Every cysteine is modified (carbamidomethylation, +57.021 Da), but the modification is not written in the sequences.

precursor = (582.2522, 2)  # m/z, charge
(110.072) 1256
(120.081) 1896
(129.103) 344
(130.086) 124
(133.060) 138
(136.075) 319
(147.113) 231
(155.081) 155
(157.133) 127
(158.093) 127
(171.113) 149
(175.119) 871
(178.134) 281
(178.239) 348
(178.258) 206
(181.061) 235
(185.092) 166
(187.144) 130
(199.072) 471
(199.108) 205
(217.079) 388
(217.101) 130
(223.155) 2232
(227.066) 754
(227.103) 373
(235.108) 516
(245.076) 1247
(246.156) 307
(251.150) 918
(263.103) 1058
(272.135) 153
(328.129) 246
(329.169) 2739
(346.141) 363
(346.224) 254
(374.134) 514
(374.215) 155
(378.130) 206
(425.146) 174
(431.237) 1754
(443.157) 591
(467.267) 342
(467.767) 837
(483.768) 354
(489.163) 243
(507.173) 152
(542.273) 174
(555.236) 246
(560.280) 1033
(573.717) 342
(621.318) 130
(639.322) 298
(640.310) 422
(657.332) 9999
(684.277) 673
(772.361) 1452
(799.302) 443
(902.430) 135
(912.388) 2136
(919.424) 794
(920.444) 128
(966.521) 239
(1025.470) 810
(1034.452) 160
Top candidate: EDFDPEGQAR
Chance of being right: 99%
Alternatives: nothing close
Precursor mass error: +0.7 ppm
Explained intensity: 62%
Cleavages seen: 9 of 9
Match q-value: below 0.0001
Order taken from the database: none
What each peak is: imm F = 120.08, y1-NH3 = 158.09, y1 = 175.12, int(PE-CO) = 199.11, b2-H2O = 227.07, int(PE) = 227.10, int(DF-CO) = 235.11, b2 = 245.08, y2 = 246.16, int(DF) = 263.10, y6 2+ = 329.17, b3-H2O = 374.13, y3 = 374.22, int(DFD) = 378.13, y4 = 431.24, b4-H2O = 489.16, b4 = 507.17, y5-H2O = 542.27, y5 = 560.28, y6-H2O = 639.32, y6-NH3 = 640.31, y6 = 657.33, y7 = 772.36, y8 = 919.42, y9 = 1034.45

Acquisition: Sample origin: Moorella thermoacetica ATCC 39073. Sample conditions: strain: ATCC 39073. The digest was prepared with trypsin. Acquisition: HCD on Orbitrap Fusion Lumos.